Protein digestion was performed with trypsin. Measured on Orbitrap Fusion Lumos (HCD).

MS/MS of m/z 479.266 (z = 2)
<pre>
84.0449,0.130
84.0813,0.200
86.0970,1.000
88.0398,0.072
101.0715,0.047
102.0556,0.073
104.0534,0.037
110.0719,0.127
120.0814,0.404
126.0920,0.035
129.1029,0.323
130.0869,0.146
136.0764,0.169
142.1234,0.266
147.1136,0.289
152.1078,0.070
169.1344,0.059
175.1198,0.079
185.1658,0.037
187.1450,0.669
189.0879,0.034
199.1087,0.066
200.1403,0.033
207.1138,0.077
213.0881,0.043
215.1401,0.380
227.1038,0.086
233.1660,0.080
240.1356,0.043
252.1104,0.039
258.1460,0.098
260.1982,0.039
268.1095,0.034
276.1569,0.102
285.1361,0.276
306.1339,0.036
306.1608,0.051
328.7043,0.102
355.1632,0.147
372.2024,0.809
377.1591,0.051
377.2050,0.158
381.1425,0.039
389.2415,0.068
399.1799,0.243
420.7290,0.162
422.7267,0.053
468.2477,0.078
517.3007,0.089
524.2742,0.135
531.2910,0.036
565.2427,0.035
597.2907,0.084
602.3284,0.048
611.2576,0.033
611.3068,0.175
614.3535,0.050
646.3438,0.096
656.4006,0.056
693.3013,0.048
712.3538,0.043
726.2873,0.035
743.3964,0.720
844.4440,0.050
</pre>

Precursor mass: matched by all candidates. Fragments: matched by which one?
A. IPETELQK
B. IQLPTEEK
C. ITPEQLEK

Choose C, ITPEQLEK. b and y ions matched to peaks: 4 for A, 4 for B and 10 for C.

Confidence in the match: 99%
Explained peaks:
ion	m/z
imm E-H2O	84.0449
imm K-NH3	84.0813
imm L/I	86.0970
imm Q	101.0715
imm E	102.0556
y(1)-H2O	129.1029
y(1)-NH3	130.0869
y(1)	147.1136
a(2)	187.1450
int. TP	199.1087
b(2)	215.1401
int. PE	227.1038
y(2)-H2O	258.1460
y(2)	276.1569
int. PEQ	355.1632
y(6)^2	372.2024
y(3)	389.2415
y(7)^2	422.7267
int. PEQL	468.2477
y(4)	517.3007
int. PEQLE	597.2907
y(5)	646.3438
y(6)	743.3964
y(7)	844.4440
Probably co-isolated: FHNPDDTSFTEK, charge 3, m/z 479.88; its peaks: b(2) 285.1361, y(3) 377.2050, b(3) 399.1799, y(4) 524.2742, b(5) 611.2576, y(5) 611.3068, y(6) 712.3538, b(6) 726.2873